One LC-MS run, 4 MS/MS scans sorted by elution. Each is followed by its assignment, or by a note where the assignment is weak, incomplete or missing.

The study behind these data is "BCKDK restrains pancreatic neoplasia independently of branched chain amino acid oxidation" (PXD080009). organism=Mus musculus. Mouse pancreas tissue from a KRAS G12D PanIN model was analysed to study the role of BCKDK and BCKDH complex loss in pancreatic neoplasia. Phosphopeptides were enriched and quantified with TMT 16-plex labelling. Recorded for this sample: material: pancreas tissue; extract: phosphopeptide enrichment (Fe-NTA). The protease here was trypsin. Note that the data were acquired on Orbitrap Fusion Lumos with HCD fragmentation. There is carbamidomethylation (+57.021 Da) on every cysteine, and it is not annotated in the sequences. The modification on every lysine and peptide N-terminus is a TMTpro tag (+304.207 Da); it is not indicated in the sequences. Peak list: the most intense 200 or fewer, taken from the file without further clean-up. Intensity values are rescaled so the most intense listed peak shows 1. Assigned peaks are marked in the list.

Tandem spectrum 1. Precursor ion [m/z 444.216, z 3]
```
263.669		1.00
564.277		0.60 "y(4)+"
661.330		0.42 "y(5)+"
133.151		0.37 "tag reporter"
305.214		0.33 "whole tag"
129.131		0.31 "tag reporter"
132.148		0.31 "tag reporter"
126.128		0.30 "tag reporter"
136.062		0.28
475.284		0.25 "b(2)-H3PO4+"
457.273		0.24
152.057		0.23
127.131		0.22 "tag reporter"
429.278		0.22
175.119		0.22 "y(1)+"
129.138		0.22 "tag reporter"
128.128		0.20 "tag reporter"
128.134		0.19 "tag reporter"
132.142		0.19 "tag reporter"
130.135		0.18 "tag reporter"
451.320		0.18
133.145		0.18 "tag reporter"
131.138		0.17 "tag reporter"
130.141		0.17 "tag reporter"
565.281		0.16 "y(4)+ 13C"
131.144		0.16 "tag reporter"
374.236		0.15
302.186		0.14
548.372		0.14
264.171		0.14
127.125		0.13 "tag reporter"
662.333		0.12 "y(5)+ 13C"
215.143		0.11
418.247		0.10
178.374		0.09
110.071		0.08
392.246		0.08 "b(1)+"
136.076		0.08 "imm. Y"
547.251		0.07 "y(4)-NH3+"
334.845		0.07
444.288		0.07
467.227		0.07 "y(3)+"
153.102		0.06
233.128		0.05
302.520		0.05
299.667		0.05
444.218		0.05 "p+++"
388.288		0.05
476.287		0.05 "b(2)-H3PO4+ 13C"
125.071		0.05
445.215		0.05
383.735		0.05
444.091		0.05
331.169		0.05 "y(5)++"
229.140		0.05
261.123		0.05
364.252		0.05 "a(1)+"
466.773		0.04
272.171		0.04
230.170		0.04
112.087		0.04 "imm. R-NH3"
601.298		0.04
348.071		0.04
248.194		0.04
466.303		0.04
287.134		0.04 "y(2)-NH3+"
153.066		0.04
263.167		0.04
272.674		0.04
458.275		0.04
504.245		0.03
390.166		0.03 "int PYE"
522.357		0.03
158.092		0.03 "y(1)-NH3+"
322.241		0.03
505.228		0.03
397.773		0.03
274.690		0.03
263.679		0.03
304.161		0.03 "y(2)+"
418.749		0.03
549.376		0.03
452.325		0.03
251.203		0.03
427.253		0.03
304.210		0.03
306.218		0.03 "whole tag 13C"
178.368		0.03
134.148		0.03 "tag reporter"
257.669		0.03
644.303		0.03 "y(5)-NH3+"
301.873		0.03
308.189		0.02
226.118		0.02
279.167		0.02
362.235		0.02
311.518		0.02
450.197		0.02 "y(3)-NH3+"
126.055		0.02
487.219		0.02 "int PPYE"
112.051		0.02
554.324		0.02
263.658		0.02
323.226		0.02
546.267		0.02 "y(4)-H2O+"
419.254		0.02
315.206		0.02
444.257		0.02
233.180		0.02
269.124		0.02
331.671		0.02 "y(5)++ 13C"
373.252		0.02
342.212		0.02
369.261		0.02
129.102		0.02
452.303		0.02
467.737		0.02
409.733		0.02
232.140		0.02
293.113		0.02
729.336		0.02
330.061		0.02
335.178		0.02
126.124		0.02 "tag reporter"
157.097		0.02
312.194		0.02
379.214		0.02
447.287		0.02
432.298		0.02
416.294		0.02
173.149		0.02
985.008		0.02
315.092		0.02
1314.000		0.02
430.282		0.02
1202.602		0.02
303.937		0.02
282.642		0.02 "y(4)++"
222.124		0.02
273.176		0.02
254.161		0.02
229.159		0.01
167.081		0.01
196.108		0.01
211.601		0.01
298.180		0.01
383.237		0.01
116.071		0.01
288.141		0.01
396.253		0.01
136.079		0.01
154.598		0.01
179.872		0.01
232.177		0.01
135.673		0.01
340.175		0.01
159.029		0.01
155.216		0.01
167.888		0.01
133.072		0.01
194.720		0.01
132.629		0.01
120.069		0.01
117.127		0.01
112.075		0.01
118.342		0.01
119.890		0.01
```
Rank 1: ST[+79.9663]PPPYER - probable, 90% or S[+79.9663]TPPPYER - unlikely, 5%
The site of the modification is ambiguous.
PTMs: phosphorylation on T2
Bond coverage: 6 of 7
Stretches of unproven order: T2-P3

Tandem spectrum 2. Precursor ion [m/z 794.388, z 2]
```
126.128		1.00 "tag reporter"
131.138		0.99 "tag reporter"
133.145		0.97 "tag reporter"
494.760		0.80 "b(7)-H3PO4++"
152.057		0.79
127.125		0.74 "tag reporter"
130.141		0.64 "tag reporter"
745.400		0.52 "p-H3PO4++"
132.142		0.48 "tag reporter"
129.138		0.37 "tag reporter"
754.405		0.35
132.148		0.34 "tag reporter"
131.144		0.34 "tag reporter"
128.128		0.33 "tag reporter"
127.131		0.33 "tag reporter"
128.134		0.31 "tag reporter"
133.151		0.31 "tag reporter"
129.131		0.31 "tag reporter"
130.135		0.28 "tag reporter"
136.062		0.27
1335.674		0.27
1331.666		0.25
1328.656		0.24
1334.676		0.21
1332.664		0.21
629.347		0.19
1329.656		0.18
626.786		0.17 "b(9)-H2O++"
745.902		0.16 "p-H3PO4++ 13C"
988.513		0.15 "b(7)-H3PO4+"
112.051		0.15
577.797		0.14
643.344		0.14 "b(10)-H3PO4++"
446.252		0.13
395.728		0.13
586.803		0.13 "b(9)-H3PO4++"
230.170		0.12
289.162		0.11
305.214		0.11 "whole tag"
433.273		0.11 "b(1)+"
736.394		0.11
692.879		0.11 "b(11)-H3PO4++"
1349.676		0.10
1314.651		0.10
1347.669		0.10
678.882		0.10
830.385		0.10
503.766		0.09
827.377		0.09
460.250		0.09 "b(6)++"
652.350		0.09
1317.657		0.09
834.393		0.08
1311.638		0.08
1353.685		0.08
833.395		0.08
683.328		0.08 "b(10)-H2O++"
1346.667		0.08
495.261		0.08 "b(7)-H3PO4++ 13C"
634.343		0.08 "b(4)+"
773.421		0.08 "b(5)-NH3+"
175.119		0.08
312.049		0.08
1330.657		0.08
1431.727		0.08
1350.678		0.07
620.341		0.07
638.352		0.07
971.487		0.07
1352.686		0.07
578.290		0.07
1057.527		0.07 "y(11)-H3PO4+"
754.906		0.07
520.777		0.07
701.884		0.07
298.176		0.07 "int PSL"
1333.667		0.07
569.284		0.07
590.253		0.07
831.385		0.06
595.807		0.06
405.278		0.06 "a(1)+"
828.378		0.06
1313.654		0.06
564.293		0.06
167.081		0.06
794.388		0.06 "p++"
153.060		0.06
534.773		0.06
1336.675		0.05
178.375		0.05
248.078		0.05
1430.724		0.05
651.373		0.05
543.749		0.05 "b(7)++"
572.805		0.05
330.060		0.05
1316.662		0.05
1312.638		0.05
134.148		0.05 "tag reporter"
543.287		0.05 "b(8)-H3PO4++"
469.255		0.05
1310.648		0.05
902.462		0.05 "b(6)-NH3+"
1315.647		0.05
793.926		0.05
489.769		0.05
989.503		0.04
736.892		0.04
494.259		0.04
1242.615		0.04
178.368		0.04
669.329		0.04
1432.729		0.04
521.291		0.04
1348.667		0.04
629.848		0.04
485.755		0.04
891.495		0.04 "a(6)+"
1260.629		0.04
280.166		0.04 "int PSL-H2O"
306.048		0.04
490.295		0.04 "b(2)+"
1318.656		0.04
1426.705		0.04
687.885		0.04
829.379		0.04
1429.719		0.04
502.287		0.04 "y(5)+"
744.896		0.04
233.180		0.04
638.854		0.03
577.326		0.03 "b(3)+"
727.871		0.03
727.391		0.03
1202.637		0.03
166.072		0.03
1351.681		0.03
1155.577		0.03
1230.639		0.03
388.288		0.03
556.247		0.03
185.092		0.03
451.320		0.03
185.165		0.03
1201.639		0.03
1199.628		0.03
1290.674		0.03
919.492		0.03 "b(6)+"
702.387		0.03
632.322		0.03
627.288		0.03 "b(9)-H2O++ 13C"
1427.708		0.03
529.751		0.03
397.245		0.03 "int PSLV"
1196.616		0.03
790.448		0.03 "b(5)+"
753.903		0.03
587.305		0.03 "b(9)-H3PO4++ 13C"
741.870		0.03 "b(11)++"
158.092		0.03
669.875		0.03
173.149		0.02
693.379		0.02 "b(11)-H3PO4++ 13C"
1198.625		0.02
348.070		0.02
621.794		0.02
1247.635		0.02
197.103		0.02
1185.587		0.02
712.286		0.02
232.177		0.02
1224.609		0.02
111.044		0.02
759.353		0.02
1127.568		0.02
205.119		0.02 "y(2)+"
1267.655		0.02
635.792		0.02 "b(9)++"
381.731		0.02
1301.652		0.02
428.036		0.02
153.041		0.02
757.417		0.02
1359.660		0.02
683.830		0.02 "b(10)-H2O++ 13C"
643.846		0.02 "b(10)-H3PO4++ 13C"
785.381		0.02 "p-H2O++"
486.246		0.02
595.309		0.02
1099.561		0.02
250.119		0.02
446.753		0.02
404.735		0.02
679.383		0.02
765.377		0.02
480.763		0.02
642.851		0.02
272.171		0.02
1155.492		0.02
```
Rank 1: QGSGRES[+79.9663]PSLVS - confident, 99%
PTMs: phosphorylation on S7
Bond coverage: 10 of 11
Stretches of unproven order: P8-S9

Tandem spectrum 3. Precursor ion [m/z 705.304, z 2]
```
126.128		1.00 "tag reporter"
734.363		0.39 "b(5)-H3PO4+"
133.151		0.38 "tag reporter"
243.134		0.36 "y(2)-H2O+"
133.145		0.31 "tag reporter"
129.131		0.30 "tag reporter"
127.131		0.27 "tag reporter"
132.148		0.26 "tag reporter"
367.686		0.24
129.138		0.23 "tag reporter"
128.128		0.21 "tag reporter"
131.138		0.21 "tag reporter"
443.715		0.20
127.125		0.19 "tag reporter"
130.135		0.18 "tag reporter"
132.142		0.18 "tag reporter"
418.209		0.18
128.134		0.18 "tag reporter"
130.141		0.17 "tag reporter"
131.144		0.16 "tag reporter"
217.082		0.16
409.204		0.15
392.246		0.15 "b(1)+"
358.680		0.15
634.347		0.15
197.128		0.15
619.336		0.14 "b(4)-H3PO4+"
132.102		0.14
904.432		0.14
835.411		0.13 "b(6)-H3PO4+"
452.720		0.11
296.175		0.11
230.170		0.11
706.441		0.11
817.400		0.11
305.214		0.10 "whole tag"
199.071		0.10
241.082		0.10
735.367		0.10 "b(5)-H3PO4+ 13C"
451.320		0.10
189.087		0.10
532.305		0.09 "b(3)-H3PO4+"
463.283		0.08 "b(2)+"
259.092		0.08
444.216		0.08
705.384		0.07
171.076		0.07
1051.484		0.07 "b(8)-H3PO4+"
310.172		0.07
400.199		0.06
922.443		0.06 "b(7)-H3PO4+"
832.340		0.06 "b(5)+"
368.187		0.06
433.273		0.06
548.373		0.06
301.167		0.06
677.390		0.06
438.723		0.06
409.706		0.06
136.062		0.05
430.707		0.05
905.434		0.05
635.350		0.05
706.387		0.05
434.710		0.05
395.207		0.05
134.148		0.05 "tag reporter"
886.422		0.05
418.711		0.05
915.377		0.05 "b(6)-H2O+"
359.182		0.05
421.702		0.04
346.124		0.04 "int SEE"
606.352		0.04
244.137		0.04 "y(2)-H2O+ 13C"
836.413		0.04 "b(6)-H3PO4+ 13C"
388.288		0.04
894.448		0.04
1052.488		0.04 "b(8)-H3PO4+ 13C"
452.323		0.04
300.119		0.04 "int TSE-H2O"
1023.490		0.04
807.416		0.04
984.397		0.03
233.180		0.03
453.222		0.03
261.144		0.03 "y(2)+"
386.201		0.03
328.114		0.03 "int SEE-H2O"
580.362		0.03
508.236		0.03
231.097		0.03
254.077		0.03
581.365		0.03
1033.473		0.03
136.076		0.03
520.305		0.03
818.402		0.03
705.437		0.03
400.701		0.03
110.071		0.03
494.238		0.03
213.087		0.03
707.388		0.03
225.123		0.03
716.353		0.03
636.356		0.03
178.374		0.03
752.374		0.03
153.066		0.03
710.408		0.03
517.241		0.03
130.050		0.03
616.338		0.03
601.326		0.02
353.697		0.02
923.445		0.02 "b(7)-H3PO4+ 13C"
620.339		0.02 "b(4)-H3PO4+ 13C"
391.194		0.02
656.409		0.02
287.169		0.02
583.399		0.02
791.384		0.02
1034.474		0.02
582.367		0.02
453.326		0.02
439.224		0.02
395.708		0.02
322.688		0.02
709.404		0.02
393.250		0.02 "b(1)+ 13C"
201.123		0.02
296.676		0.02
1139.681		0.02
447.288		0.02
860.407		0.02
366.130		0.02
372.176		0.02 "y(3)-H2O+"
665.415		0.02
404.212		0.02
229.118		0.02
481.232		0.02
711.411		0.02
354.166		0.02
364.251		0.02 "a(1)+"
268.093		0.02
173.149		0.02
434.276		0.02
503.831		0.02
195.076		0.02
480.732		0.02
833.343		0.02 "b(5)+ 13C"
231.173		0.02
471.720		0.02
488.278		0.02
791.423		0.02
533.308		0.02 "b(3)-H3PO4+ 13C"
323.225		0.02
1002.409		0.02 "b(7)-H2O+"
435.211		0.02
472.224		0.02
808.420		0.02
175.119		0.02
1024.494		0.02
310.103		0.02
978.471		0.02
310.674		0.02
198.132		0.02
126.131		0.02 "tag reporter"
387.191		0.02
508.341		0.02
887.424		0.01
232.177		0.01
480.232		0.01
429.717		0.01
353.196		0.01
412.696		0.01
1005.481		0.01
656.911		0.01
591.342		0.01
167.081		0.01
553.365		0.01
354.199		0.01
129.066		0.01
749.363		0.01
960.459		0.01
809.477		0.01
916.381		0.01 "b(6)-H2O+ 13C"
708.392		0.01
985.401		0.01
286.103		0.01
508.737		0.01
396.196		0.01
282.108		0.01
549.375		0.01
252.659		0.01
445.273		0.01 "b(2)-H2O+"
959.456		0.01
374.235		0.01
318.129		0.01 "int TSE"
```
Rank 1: SAS[+79.9663]SDTSEEL - likely, 80% or SASS[+79.9663]DTSEEL - unlikely, 20%
The site of the modification is ambiguous.

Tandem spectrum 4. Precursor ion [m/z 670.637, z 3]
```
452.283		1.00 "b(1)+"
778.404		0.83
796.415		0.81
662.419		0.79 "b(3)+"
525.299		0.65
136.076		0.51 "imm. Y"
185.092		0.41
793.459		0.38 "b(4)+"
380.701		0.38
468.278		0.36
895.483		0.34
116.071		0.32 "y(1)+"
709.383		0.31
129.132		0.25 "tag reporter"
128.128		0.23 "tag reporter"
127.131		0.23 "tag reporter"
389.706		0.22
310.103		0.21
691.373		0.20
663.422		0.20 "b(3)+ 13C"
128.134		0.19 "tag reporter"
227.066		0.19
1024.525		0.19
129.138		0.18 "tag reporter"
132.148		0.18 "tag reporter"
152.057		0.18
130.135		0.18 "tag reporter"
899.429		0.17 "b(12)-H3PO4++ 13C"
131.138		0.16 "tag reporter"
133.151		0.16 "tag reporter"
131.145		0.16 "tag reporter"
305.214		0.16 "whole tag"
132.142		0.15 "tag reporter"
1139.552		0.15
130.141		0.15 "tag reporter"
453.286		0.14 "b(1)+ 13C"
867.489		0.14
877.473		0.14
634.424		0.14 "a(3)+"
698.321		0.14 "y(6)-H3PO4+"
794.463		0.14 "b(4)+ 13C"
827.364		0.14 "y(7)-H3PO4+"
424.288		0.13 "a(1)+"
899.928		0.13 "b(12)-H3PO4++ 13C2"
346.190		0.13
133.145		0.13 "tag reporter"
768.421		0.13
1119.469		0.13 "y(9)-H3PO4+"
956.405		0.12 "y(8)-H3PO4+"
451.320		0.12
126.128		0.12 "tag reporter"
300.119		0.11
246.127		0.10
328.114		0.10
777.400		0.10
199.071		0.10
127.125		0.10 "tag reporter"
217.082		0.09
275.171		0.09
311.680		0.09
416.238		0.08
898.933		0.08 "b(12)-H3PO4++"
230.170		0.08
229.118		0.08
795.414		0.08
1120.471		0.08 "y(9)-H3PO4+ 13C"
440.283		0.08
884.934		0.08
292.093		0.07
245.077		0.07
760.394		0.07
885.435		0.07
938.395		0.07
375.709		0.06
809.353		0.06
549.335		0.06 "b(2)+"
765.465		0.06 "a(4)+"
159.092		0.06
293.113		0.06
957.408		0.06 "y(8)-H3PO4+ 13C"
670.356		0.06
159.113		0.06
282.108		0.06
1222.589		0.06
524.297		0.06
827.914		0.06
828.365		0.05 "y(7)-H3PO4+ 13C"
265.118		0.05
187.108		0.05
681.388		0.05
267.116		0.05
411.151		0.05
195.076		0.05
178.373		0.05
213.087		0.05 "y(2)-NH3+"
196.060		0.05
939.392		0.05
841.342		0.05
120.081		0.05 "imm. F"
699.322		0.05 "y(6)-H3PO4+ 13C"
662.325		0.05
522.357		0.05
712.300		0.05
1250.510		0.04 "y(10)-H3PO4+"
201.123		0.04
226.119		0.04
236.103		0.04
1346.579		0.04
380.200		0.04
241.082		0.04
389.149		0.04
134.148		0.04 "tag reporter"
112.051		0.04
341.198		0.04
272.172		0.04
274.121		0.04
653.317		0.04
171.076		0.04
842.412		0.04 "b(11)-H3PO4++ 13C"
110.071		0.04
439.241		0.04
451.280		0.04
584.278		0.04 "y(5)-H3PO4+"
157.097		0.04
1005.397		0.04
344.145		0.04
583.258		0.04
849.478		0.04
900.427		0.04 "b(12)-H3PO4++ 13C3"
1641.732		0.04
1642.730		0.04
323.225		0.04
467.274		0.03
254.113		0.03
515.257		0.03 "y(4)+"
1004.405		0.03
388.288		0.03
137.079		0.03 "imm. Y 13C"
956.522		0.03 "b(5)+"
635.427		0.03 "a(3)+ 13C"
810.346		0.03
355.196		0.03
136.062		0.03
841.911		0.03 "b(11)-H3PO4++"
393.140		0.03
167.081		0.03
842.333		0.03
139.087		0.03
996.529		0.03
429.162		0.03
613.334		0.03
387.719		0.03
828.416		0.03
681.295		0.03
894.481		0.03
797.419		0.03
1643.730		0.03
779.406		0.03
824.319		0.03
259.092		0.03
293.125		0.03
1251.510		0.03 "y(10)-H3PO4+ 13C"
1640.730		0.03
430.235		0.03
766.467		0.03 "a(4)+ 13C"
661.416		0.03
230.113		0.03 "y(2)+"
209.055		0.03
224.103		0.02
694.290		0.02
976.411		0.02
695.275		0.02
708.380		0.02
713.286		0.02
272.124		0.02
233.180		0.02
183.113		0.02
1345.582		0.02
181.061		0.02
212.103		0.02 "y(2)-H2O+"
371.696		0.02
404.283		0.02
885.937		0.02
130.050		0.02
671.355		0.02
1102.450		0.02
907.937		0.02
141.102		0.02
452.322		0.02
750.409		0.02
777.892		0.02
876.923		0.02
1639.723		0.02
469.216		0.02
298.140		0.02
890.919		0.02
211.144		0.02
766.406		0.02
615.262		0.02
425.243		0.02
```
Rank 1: FPLMYEENS[+79.9663]RENP - confident, 99%
PTMs: phosphorylation on S9
Bond coverage: 8 of 12
Stretches of unproven order: E6-S9, R10-E11